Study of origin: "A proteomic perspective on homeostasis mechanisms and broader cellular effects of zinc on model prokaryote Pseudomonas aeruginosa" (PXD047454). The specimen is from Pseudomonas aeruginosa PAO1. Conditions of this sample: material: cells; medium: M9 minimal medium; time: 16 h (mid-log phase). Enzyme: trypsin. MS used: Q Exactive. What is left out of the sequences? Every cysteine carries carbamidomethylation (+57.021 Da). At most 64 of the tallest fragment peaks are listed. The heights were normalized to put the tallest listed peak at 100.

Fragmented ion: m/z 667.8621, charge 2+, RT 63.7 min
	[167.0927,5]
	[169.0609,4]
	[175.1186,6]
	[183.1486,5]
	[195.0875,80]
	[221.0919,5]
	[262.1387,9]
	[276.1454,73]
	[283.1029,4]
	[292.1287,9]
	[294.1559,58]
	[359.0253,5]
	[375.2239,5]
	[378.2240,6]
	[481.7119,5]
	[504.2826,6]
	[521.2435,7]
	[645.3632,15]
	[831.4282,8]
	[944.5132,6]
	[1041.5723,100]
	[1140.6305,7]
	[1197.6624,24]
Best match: HGVPLADQTLQR (prob. 99%)
Theoretical neutral mass: 1333.7102 Da
Precursor error: -0.4 ppm
Matched intensity: 85%
Bond coverage: 7 of 11
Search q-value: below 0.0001
Protein: 3-isopropylmalate dehydrogenase (leuB, Q51375)
Protein positions: 51-62
Measured neutral mass: 1333.710 Da
Order not fixed by the main ion series: A6-D7, Q8-Q11
Labelled peaks: 1041.5723: y9; 195.0875: b2; 276.1454: b3-H2O; 294.1559: b3; 1197.6624: y11; 645.3632: y5; 831.4282: y7; 1140.6305: y10; 944.5132: y8; 175.1186: y1; 167.0927: a2